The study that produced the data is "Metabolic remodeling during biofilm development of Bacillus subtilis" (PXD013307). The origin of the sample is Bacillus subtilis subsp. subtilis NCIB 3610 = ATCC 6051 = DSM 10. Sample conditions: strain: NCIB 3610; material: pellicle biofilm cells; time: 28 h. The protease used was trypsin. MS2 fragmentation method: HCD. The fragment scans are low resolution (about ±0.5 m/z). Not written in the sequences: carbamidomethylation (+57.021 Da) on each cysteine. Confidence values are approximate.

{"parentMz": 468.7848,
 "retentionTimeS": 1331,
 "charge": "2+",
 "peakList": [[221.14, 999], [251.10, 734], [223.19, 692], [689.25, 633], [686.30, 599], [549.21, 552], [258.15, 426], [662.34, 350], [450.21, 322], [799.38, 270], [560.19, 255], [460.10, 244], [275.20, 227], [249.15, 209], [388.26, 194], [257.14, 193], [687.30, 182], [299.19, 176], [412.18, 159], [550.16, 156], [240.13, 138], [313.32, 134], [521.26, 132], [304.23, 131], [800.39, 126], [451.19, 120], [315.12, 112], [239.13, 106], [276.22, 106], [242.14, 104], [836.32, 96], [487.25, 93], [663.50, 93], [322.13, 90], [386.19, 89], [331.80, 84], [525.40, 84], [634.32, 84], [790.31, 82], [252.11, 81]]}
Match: HLAQVLQK
Est. probability: 99%
Precursor error: -0.2 ppm; Backbone bonds with an ion: 7 of 7; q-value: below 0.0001; From protein: Diacylglycerol kinase (dagK, O31502); Position in protein: 20-27; Species: Bacillus subtilis
What each peak is: 275.20 = y2 +QK, 388.26 = y3 +L, 487.25 = y4 +V, 686.30 = y6 +AQ, 799.38 = y7 +L, 251.10 = b2 +HL, 322.13 = b3 +A, 450.21 = b4 +Q, 549.21 = b5 +V, 662.34 = b6 +L, 790.31 = b7 +Q, 257.14 = y2-18, 304.23 = b3-18, 223.19 = a2, 451.19 = b4+i, 550.16 = b5+i, 663.50 = b6+i, 687.30 = y6+i, 800.39 = y7+i